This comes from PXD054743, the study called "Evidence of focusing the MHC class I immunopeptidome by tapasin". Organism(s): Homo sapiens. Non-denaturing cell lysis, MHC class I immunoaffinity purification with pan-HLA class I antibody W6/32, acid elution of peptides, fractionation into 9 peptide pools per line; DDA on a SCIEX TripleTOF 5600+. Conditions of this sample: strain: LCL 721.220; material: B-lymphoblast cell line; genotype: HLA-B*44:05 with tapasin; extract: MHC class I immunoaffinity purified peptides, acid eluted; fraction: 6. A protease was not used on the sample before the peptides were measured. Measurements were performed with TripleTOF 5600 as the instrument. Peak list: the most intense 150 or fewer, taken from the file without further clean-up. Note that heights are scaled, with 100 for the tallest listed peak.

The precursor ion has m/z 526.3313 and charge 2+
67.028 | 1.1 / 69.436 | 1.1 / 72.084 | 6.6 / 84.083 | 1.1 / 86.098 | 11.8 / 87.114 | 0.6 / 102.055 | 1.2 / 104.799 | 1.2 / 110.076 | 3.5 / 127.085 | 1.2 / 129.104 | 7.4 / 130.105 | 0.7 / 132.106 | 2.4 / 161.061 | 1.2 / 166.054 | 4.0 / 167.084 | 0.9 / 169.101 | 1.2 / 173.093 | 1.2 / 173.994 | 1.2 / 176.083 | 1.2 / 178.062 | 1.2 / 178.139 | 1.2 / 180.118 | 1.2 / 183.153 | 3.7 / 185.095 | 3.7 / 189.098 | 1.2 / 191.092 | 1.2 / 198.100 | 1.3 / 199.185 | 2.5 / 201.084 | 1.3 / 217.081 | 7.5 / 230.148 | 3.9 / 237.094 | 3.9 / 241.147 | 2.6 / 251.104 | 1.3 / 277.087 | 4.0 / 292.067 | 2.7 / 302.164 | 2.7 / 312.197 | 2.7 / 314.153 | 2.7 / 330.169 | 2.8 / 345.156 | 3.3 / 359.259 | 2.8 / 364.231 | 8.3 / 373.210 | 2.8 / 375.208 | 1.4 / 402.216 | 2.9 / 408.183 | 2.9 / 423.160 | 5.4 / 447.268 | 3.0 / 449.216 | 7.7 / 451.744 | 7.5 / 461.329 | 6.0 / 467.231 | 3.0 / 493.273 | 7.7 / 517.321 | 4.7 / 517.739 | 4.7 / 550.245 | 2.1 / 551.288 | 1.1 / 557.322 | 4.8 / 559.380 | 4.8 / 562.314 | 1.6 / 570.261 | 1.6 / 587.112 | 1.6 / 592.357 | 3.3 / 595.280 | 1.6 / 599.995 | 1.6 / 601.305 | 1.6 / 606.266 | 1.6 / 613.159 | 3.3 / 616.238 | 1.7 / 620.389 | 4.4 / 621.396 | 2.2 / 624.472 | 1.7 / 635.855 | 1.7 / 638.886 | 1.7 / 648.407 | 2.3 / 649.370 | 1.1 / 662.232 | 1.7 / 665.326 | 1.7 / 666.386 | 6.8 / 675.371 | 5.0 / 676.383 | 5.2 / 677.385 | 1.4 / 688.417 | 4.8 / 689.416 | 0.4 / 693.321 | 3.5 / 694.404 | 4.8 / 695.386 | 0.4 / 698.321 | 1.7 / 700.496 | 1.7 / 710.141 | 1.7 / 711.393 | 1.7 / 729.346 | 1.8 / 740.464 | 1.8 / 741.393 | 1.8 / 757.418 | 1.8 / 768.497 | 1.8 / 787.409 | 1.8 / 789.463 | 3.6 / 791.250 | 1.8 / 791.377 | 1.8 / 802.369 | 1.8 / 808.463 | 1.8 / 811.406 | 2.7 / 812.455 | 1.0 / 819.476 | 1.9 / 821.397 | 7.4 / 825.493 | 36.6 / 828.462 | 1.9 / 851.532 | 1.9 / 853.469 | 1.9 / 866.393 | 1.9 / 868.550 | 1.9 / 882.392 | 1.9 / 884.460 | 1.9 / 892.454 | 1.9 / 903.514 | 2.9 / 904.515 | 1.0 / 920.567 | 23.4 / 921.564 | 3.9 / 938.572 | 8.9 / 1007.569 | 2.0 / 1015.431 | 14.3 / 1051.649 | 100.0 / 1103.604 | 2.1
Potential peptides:
  LIHEVTKVL - near certain
Theoretical neutral mass: 1050.6437 Da; Precursor error: +4.1 ppm; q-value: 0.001
Ion assignments:
mz,ion
86.098,Imm-L/I
102.055,Imm-E
359.259,y3
364.231,b3
493.273,b4
517.321,p-H2O 2+
559.380,y5
592.357,b5
675.371,b6-H2O
688.417,y6
689.416,y6 iso1
808.463,y7-NH3
825.493,y7
903.514,b8-NH3
904.515,b8-NH3 iso1
920.567,b8
921.564,b8 iso1
938.572,y8
1051.649,p